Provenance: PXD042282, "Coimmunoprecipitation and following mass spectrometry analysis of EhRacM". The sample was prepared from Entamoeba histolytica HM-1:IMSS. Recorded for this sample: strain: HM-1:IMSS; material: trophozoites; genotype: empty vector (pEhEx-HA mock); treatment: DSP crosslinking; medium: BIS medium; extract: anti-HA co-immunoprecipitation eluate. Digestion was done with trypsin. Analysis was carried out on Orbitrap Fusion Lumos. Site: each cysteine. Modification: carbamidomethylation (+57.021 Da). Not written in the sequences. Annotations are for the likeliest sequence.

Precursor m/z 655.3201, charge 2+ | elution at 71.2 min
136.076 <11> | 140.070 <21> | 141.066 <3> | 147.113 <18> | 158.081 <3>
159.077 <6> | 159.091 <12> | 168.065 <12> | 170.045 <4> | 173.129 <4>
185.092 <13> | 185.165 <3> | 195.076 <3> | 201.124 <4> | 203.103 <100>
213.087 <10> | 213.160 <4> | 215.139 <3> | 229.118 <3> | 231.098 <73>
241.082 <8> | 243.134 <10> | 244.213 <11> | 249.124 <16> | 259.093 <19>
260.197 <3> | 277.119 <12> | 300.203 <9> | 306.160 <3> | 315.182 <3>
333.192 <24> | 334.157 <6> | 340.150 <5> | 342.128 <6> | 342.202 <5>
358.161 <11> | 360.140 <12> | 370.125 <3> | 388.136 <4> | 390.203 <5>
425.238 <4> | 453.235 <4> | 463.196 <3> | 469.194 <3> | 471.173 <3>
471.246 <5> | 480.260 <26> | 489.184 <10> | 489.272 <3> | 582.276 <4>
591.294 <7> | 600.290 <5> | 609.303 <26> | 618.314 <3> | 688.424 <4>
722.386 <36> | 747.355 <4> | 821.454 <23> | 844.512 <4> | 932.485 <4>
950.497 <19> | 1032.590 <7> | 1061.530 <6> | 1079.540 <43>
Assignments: 147.11 y1 +K; 333.19 y2 +W; 480.26 y3 +F; 609.30 y4 +E; 722.39 y5 +I; 821.45 y6 +V; 950.50 y7 +E; 1079.54 y8 +E; 231.10 b2 +TE; 360.14 b3 +E; 489.18 b4 +E; 315.18 y2-H2O; 591.29 y4-H2O; 932.49 y7-H2O; 1061.53 y8-H2O; 213.09 b2-H2O; 342.13 b3-H2O; 471.17 b4-H2O; 203.10 a2; 185.17 int(VI-CO); 201.12 int(EV-CO); 213.16 int(VI); 215.14 int(IE-CO); 229.12 int(EV); 241.08 int(EE-H2O); 243.13 int(IE); 249.12 int(EF-CO); 259.09 int(EE); 277.12 int(EF); 306.16 int(FW-CO); 334.16 int(FW); 340.15 int(EEV-H2O); 342.20 int(EVI); 358.16 int(EEV); 370.13 int(EEE-H2O); 388.14 int(EEE); 390.20 int(IEF); 463.20 int(EFW); 471.25 int(EEVI); 489.27 int(VIEF); 159.09 imm. W
Leading candidate: TEEEVIEFWK
How sure: high, 99%
Modified residues: none; Molecular formula: C61H88N12O20; Monoisotopic mass: 1308.6238 Da; Precursor mass error: +1.4 ppm; Matched intensity: 80%; Bonds covered: 8 of 9; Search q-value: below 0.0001; Source protein: isoleucine--tRNA ligase (EHI_177660, C4LY19); Protein positions: 14-23; Protein's organism: Entamoeba histolytica; Order not shown by the fragments: T1-E2